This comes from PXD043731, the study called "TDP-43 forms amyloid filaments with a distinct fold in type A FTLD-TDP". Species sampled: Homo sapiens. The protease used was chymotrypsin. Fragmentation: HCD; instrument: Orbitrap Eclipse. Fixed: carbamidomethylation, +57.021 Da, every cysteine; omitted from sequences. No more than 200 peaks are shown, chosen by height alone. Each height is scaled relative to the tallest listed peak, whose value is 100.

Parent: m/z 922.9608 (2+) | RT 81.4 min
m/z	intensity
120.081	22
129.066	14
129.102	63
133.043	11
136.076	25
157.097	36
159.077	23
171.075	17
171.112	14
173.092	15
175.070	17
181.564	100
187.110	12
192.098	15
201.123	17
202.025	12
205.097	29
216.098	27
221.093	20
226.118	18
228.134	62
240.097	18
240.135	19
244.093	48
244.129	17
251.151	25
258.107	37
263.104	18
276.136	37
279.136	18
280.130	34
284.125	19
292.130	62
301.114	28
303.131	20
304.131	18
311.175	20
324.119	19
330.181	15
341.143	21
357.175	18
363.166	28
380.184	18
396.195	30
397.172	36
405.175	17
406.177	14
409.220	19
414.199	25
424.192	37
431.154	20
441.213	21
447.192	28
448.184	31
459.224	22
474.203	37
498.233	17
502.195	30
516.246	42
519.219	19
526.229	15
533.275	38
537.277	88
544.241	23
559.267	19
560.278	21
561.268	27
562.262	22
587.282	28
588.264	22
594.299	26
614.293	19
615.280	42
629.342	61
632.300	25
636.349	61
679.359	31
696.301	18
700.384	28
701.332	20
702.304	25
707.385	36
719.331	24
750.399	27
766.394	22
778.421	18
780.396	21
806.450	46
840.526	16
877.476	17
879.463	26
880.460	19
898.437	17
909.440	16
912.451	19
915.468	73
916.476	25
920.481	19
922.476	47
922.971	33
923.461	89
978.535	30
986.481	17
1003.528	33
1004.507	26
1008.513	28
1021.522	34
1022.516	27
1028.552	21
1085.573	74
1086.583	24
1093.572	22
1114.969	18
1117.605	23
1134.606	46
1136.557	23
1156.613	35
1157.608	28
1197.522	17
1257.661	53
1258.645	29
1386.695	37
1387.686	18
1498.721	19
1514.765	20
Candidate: GVSSQETAGIGASAHLVNF
Confidence: almost certain
Mods: none
Elemental formula: C79H125N23O28
Precursor mass error: +0.3 ppm
Intensity explained: 26%
Bond coverage: 12 of 18
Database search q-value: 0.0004
Protein: Nicotinamide phosphoribosyltransferase (NAMPT, P43490)
Location: 197-215
Species: Homo sapiens
Observed mass: 1843.907 Da
Peptide ends: one end was not made by the enzyme
Peak labels: y11 1085.573, y9 915.468, a2 129.102, GIG internal 228.134, y5 629.342, y13 1257.661, y14 1386.695, b2 157.097, y12 1156.613, y2 280.130, y12+i 1157.608, y6 700.384, GAS internal 216.098, y9+i 916.476, y11+i 1086.583, F immonium 120.081, b5 459.224, b6 588.264, b5-H2O 441.213, y10 1028.552, SSQ internal 303.131, y15 1514.765, b10-H2O 912.451, SAHL internal 409.220, y2-NH3 263.104, b3-H2O 226.118, b3 244.129, y9-NH3 898.437